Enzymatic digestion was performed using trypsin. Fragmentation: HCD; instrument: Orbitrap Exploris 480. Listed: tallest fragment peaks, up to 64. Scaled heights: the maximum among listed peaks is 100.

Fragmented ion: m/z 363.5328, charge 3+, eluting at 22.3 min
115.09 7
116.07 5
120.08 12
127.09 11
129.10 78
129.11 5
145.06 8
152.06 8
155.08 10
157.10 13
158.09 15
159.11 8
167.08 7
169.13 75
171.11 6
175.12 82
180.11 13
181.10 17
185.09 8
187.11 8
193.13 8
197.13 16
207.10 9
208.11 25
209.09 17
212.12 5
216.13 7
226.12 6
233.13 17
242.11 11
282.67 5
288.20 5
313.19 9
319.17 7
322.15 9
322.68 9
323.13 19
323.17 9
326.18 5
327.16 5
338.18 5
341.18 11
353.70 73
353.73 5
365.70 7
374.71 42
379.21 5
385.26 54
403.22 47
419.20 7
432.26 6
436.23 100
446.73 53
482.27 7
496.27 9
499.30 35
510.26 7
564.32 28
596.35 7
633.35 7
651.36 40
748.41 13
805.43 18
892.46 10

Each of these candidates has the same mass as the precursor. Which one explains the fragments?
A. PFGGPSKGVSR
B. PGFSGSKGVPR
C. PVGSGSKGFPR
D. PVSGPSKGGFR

PVSGPSKGGFR, labeled D.

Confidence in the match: very strong
Ion assignments:
120.08 imm. F
127.09 internal GP-CO
145.06 internal SG
155.08 internal GP
157.10 internal PS-CO
158.09 y1-NH3
159.11 internal VS-CO
167.08 internal PS-H2O
169.13 a2
175.12 y1
185.09 internal PS
187.11 internal VS
197.13 b2
216.13 internal SK
242.11 internal SGP
282.67 y5(2+)
313.19 a4
323.17 b4-H2O
326.18 y6(2+)
341.18 b4
365.70 y7-H2O(2+)
374.71 y7(2+)
379.21 y3
403.22 y8(2+)
419.20 y4-NH3
436.23 y4
446.73 y9(2+)
496.27 y10(2+)
564.32 y5
633.35 y6-H2O
651.36 y6
748.41 y7
805.43 y8
892.46 y9